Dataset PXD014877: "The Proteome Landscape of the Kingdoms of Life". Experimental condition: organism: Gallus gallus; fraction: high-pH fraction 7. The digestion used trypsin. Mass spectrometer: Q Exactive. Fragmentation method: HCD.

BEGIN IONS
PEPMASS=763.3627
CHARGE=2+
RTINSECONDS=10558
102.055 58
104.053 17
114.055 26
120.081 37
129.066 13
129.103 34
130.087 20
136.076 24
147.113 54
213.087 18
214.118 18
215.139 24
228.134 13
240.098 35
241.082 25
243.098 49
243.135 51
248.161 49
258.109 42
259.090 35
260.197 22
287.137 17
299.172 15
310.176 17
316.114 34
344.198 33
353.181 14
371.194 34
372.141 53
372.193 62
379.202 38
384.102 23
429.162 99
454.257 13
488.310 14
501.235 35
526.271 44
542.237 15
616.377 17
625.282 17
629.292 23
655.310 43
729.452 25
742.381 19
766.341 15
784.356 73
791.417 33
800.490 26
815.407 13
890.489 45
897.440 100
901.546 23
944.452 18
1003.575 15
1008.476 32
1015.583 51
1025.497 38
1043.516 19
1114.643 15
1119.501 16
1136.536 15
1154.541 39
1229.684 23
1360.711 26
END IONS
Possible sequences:
1. (-17.03)-QFIEQLEEFMTK	near certain
Mods: cyclisation to pyroglutamate on the N-terminus; Molecular formula: C70H104N14O22S; Calculated monoisotopic mass: 1524.7170 Da; Matched intensity: 46%; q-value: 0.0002; From protein: Conserved oligomeric Golgi complex subunit 3 (COG3, F1NXB9); Species: Gallus gallus
Fragment matches:
* 102.055 = Imm-E
* 104.053 = Imm-M
* 120.081 = Imm-F
* 129.103 = y1-H2O
* 130.087 = y1-NH3
* 147.113 = y1
* 248.161 = y2
* 344.198 = a3
* 353.181 = int IEQ-H2O
* 371.194 = int IEQ
* 372.193 = b3
* 379.202 = y3
* 501.235 = b4
* 526.271 = y4
* 629.292 = b5
* 655.310 = y5
* 742.381 = b6
* 766.341 = y6-H2O
* 784.356 = y6
* 897.440 = y7
* 1008.476 = y8-NH3
* 1025.497 = y8
* 1136.536 = y9-H2O
* 1154.541 = y9